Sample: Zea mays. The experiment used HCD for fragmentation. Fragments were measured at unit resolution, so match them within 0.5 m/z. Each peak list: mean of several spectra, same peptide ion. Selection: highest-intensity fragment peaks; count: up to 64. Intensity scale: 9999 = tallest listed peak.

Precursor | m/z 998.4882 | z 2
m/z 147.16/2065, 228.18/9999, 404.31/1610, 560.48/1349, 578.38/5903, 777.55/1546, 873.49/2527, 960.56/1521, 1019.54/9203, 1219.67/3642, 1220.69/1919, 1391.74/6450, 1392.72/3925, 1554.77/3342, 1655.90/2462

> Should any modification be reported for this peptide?
No, nothing to report.

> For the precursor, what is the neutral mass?
M = (m/z − 1.00728) × 2 = 1994.962 Da.

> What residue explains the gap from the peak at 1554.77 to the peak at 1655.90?
The spacing of 101.13 matches threonine (T), whose residue mass is 101.05.

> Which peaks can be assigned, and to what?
{"y1 +K": 147.16, "y4 +AAD": 404.31, "y6 +SS": 578.38, "y10": 1019.54, "y12 +IS": 1219.67, "y14 +GD": 1391.74, "y15 +Y": 1554.77, "y16 +T": 1655.90, "b2 +NI": 228.18, "b7": 777.55, "y6-H2O": 560.48, "b8-NH3": 873.49, "b9-NH3": 960.56, "y12 isotope": 1220.69, "y14 isotope": 1392.72}

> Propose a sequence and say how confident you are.
NILTYGDISPNMVSSAADK
Reliability: 99%
Could also be: none

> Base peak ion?
The ion b2 accounts for m/z 228.18: the first 2 residues (NI), charge 1+.

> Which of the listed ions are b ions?
b2 and b7.

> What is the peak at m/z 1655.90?
The annotation at m/z 1655.90 is y16, which stands for the last 16 residues (TYGDISPNMVSSAADK), charge 1+.